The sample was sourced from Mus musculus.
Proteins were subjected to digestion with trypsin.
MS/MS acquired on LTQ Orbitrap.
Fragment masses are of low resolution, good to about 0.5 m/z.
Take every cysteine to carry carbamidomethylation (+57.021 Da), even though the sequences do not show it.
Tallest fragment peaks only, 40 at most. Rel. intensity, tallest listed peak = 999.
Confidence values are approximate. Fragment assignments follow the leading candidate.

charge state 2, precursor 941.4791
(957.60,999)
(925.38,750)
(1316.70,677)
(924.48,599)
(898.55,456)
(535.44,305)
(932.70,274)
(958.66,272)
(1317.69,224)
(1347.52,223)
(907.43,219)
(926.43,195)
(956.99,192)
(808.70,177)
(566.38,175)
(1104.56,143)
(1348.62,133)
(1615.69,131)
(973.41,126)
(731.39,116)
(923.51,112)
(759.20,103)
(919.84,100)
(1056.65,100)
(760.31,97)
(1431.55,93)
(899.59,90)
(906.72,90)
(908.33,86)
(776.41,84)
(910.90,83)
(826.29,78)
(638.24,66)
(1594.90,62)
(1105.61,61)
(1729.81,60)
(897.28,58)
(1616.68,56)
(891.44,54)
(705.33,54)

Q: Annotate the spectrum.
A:
535.44	y4
731.39	y6 +PV
957.60	y8 +PE
1056.65	y9 +V
1316.70	y11 +PY
1431.55	y12 +D
1594.90	y13 +Y
566.38	b4
826.29	b6 +PY
925.38	b7 +V
1347.52	b11
1729.81	b14 +PWV
907.43	b7-H2O
897.28	a7
932.70	p-H2O++
908.33	b7-H2O iso1
926.43	b7 iso1
958.66	y8 iso1
1317.69	y11 iso1
1348.62	b11 iso1

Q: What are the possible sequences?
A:
  WTYDPYVPEPVPWVK[+6.0201] [0.99]